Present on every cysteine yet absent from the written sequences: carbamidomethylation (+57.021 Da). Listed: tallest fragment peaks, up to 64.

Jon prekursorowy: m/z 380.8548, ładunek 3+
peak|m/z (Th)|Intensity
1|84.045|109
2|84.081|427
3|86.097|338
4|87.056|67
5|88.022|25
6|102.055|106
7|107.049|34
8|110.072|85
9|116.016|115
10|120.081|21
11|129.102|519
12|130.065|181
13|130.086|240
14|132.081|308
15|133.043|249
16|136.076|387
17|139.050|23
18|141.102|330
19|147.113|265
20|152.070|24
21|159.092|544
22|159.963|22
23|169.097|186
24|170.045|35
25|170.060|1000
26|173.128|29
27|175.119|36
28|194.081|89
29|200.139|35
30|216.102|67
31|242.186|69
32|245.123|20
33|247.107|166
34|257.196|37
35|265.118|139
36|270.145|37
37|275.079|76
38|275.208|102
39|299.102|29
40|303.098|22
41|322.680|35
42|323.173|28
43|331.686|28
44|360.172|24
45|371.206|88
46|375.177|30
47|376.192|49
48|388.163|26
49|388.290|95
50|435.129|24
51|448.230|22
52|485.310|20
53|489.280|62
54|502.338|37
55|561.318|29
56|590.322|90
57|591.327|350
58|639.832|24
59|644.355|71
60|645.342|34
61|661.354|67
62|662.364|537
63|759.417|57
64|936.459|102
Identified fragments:
* 147.113 = y1
* 275.208 = y2
* 388.290 = y3
* 502.338 = y4
* 662.364 = y5
* 331.686 = y5^2
* 129.102 = y1-H2O
* 130.086 = y1-NH3
* 257.196 = y2-H2O
* 485.310 = y4-NH3
* 645.342 = y5-NH3
* 323.173 = y5-NH3^2
* 936.459 = y7-H2O
* 375.177 = precursor-NH3^3
* 388.163 = internal-CNL
* 84.045 = immonium E-H2O
* 84.081 = immonium K-NH3
* 86.097 = immonium L/I
* 87.056 = immonium N
* 102.055 = immonium E
* 133.043 = immonium C(cam)
* 136.076 = immonium Y
* 159.092 = immonium W
Candidate: WEYCNLKK
Confidence: almost certain, 99%
Modified residues: only the fixed ones | Chemical formula: C52H77N13O14S | Theoretical neutral mass: 1139.5434 Da | Precursor error: -0.7 ppm | Matched intensity: 51% | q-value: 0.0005 | Organism: Homo sapiens | Precursor neutral mass: 1139.543 Da | Residues the ladder does not order: W1-Y3

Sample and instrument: The origin of the sample is Homo sapiens. Experimental condition: material: cerebrospinal fluid. The digesting enzyme was trypsin. For these measurements the instrument was Q Exactive. Fragment m/z values are singly charged equivalents where a charge could be assigned, and as recorded otherwise.